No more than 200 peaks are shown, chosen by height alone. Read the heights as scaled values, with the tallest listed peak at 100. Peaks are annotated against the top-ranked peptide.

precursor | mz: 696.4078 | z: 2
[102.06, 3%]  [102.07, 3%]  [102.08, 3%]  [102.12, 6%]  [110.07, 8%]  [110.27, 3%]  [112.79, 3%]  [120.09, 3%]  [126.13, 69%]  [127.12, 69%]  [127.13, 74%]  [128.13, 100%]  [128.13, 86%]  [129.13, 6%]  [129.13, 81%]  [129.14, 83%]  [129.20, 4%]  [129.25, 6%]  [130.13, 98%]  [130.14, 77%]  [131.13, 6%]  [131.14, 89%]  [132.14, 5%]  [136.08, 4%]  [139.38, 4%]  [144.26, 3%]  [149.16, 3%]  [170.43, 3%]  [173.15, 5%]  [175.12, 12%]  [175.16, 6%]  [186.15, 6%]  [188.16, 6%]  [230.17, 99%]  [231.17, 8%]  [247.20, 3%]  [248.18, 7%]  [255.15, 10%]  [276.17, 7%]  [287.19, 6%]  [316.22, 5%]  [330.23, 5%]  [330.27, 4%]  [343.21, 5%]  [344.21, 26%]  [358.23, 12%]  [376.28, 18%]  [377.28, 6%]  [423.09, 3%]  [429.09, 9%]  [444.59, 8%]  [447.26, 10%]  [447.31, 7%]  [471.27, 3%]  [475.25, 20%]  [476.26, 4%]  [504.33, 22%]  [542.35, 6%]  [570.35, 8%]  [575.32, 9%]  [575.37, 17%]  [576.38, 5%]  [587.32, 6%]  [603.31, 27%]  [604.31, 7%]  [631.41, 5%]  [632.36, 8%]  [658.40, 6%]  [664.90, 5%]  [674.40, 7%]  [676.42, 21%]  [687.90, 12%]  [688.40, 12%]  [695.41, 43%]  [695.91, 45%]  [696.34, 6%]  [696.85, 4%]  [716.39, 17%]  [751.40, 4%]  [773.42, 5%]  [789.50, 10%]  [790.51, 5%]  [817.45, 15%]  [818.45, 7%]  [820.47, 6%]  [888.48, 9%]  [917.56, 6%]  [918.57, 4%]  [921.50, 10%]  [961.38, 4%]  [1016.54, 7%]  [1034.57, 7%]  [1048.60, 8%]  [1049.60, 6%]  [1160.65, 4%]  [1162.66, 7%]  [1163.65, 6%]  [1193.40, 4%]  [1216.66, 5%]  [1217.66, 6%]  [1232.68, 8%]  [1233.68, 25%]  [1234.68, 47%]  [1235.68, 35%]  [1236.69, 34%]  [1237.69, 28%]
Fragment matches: 376.28 y1, 447.31 y2, 504.33 y3, 575.37 y4, 676.42 y5, 789.50 y6, 917.56 y7, 1048.60 y8, 344.21 b1, 475.25 b2, 603.31 b3, 716.39 b4, 817.45 b5, 888.48 b6, 1016.54 b8, 316.22 a1, 447.26 a2, 575.32 a3, 688.40 a4, 687.90 p-NH3(2+), 230.17 whole tag, 126.13 reporter, 127.12 reporter, 127.13 reporter, 128.13 reporter, 128.13 reporter, 129.13 reporter, 129.13 reporter, 129.14 reporter, 130.13 reporter, 130.14 reporter, 131.13 reporter, 131.14 reporter, 132.14 reporter+i, 231.17 whole tag+i, 377.28 y1+i, 476.26 b2+i, 576.38 y4+i, 604.31 b3+i, 790.51 y6+i, 818.45 b5+i, 918.57 y7+i, 1049.60 y8+i
First choice: [TMT6plex]-NMQLTAGAK[TMT6plex] (high)
Matched intensity: 69%; Neutral mass: 1390.801 Da; Residues whose order the peaks leave open: none

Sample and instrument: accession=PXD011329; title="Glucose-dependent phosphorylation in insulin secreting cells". The biological material was derived from Rattus norvegicus. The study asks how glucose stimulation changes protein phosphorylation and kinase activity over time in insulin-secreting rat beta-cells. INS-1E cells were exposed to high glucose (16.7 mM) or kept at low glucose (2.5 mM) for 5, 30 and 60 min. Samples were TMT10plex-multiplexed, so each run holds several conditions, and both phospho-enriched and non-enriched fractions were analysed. Conditions of this sample: strain: INS-1E; material: cell lysate; medium: Krebs-Ringer bicarbonate HEPES buffer; multiplexed conditions: high glucose 16.7 mM and low glucose 2.5 mM at 5, 30 and 60 min. The enzyme used for digestion was trypsin. Data acquired on LTQ Orbitrap Elite.